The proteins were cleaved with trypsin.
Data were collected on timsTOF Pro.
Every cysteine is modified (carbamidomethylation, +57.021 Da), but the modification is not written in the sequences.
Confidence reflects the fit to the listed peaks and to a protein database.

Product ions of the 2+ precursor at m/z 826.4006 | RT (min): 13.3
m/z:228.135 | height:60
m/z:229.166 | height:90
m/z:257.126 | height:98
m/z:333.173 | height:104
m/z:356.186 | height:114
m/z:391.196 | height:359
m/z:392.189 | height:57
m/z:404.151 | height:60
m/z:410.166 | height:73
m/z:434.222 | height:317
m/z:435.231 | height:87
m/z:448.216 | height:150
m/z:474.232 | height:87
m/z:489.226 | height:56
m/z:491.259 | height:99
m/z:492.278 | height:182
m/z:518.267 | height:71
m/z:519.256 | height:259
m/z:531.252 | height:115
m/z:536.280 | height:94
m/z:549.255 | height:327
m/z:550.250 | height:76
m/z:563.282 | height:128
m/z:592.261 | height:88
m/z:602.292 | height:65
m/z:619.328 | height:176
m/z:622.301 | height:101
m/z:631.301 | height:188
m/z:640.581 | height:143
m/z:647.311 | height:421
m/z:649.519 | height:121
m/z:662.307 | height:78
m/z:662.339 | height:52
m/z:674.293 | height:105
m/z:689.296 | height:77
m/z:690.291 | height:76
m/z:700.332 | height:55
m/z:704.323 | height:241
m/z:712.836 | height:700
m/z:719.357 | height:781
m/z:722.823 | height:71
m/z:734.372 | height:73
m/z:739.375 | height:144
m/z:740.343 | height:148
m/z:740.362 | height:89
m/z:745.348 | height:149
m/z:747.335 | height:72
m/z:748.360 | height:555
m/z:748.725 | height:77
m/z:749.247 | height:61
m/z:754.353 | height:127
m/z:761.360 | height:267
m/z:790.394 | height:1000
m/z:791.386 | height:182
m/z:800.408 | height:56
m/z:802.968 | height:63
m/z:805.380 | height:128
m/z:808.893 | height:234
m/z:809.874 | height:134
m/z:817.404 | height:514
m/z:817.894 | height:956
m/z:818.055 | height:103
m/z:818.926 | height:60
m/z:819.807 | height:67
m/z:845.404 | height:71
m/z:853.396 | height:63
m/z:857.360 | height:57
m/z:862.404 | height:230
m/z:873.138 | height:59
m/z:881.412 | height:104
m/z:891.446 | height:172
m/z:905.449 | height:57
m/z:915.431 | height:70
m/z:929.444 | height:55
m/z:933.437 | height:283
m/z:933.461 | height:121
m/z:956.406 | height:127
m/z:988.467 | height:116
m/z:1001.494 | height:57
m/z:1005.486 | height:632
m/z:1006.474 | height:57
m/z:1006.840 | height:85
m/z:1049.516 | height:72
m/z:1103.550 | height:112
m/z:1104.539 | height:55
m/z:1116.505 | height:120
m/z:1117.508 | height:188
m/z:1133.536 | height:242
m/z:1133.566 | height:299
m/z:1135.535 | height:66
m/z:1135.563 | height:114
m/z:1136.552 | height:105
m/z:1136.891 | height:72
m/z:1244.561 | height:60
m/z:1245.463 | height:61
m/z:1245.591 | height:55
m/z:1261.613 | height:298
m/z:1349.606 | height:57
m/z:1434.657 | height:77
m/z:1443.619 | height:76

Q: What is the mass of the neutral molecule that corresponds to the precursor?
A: Evaluating 2 × (m/z − 1.00728) gives 1650.787 Da.

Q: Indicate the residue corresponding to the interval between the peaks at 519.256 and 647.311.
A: They sit 128.055 apart, and that matches glutamine (Q) (residue mass 128.059).

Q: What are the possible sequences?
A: GVAYQQNTAGLDTDAK
Chance of being right: 99%
Close rivals: none close

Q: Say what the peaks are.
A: y(3) = 333.173, y(4) = 434.222, y(5) = 549.255, y(6) = 662.339, y(7) = 719.357, y(8) = 790.394, y(9) = 891.446, y(10) = 1005.486, y(11) = 1133.536, y(12) = 1261.613, y(12)^2+ = 631.301, y(13)^2+ = 712.836, y(14)^2+ = 748.360, b(3) = 228.135, b(4) = 391.196, b(5) = 519.256, b(6) = 647.311, b(7) = 761.360, b(8) = 862.404, b(9) = 933.437, b(11) = 1103.550, b(14) = 1434.657, y(10)-NH3 = 988.467, y(11)-NH3 = 1116.505, y(12)-NH3 = 1244.561, y(12)-H2O^2+ = 622.301, y(13)-NH3^2+ = 704.323, b(9)-H2O = 915.431, a(5) = 491.259, a(9) = 905.449, p-H2O^2+ = 817.404, p-NH3^2+ = 817.894, internal QQ = 257.126

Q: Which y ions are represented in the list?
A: y3, y4, y5, y6, y7, y8, y9, y10, y11, y12, y13 and y14.

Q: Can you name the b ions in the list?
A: b3, b4, b5, b6, b7, b8, b9, b11 and b14.